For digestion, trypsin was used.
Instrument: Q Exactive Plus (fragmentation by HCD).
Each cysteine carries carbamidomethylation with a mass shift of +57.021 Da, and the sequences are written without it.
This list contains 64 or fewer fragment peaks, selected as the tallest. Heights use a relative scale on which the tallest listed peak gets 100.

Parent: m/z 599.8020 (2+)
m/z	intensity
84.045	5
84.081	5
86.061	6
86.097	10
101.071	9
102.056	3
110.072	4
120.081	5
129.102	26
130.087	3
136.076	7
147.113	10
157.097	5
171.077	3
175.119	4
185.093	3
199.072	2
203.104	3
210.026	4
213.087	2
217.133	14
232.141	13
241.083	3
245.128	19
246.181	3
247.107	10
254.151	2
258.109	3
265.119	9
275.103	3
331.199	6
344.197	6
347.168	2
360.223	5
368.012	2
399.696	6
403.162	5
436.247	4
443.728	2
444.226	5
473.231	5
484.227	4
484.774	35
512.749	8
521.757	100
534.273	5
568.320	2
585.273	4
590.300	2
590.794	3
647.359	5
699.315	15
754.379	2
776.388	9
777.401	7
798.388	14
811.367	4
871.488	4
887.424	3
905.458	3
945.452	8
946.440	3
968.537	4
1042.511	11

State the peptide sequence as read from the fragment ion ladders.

The precursor at m/z 599.8020 with charge 2+ has a neutral mass of 1197.589 Da.

y series (read from the C-terminus; start 19.018, water plus a proton):
y1 175.119: +156.101 = R
y2 232.141: +57.022 = G
y3 347.168: +115.027 = D
y4 484.227: +137.059 = H
y5 585.273: +101.046 = T
y6 699.315: +114.042 = N
y7 798.388: +99.073 = V
y8 945.452: +147.064 = F
y9 1042.511: +97.059 = P
How far from the last y ion to MH+? 156.09 = perhaps R, or G + V (order unknown)

From the N-terminus, the b series, with one proton (1.007) as its origin:
b(n) 157.097: +156.090 = perhaps R, or G + V (order unknown)
b(n) 254.151: +97.054 = P

Reading, N- to C-terminus: [gap 156.090]PFVNTHDGR (unresolved stretches are given as masses).

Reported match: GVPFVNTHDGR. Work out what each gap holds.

156.090 = GV (calculated 156.090)
Calculated mass 1197.589 Da; observed 1197.589 Da.

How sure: almost certain, 99%
Annotated peaks:
110.072 immonium H
120.081 immonium F
129.102 a2
157.097 b2
175.119 y1
217.133 int. PF-28
232.141 y2
245.128 int. PF
254.151 b3
344.197 int. VPF
347.168 y3
399.696 y7^2
473.231 y8^2
484.227 y4
512.749 b10^2
521.757 y9^2
585.273 y5
590.794 precursor-18^2
699.315 y6
798.388 y7
945.452 y8
1042.511 y9